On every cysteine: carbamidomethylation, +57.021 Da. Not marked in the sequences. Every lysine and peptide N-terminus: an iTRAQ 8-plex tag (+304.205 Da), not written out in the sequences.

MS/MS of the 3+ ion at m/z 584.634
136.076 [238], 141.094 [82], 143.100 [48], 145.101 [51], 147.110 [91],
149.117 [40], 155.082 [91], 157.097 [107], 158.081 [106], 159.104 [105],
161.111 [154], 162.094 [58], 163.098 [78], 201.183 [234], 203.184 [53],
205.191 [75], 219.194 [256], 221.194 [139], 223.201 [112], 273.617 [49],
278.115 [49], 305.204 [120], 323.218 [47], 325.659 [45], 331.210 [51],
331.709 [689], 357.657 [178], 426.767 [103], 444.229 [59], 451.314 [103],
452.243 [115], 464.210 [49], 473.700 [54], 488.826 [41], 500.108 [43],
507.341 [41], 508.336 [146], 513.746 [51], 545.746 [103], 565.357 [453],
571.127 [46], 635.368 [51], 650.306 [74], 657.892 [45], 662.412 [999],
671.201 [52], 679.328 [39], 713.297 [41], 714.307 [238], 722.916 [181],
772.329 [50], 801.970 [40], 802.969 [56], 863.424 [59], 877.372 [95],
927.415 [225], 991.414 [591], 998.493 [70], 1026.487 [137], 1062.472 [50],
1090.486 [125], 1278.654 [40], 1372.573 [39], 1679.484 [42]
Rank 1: M(+15.99)M(+15.99)DYNVPGGK (99%)
Theoretical neutral mass: 1750.8844 Da
Share of listed intensity explained: 55%
Cleavages seen: 8 of 9
Observed mass: 1750.880 Da
Labelled peaks: 451.314 y_1, 508.336 y_2, 565.357 y_3, 662.412 y_4, 331.709 y_4++, 452.243 b_1, 714.307 b_3, 877.372 b_4, 991.414 b_5, 1090.486 b_6, 650.306 b_3-CH4SO, 927.415 b_5-CH4SO, 1026.487 b_6-CH4SO, 1062.472 a_6, 155.082 PG internal, 278.115 YN internal, 136.076 immonium Y

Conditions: Species: Phaeodactylum tricornutum. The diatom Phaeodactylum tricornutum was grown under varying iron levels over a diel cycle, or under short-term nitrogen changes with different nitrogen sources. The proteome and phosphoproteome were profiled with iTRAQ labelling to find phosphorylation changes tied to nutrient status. The sample: material: cells; fraction: fraction 1. Spectrometer: LTQ Orbitrap Velos.